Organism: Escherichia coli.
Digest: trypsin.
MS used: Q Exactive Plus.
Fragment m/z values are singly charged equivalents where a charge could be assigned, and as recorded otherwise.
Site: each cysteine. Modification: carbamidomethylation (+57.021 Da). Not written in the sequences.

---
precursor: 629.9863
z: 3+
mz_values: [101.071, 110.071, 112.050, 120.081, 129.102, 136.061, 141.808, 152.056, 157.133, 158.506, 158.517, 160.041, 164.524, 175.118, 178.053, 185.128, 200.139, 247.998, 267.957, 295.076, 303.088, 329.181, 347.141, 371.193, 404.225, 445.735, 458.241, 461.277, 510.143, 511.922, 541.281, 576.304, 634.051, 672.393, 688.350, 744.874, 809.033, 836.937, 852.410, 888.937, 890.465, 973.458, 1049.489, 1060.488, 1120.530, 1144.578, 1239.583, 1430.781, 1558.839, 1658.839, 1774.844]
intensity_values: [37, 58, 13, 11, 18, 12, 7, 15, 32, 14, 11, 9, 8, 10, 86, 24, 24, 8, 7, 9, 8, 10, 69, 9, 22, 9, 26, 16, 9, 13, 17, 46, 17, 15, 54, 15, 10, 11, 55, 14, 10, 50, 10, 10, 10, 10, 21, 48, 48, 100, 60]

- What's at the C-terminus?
  Arginine (R)

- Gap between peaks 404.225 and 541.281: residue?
  With a residue mass of 137.059, histidine (H) matches the gap of 137.056.

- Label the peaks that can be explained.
  175.118 y1 +R, 404.225 y3 +QT, 541.281 y4 +H, 688.350 y5 +F, 458.241 y7^2 +VQ, 852.410 y13^2, 1774.844 y14 +A, 185.128 b2 +LA, 157.133 a2, 101.071 immonium Q, 110.071 immonium H, 120.081 immonium F

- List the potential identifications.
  {"LAQERYPDVQFHQTR": "99%"}

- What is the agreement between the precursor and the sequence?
  Error in ppm: -0.9 (calculated m/z 629.9869).

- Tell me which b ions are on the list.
  b2.

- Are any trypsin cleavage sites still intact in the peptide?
  Yes, 1; the enzyme did not cut after R5.